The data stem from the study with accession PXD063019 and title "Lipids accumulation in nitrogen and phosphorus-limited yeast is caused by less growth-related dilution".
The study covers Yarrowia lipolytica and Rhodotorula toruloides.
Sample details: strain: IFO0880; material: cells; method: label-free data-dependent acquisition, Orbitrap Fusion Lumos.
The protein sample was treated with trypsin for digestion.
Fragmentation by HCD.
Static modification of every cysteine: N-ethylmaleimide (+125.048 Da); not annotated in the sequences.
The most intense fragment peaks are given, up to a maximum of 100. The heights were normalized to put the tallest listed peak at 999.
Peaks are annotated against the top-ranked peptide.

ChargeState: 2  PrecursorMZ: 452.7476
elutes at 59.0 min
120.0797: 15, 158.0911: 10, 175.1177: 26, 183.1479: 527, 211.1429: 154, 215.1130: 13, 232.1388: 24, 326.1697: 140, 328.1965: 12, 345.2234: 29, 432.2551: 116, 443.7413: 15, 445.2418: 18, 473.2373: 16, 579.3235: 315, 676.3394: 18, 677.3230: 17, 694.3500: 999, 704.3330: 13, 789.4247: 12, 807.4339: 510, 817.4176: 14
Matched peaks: y1 at 175.12, y2 at 232.14, y3 at 345.22, y4 at 432.26, y5 at 579.32, y6 at 694.35, y7 at 807.43, b2 at 211.14, b3 at 326.17, b4 at 473.24, y1-17 at 158.09, y2-17 at 215.11, y3-17 at 328.20, y6-18 at 676.34, y6-17 at 677.32, y7-18 at 789.42, a2 at 183.15, a4 at 445.24, p-18^2 at 443.74, Imm-F at 120.08
Match: PLDFSLGR (very high)
Monoisotopic mass: 903.4814 Da
Intensity explained: 99%
Cleavages seen: 7 of 7
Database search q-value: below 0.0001
Precursor neutral mass: 903.481 Da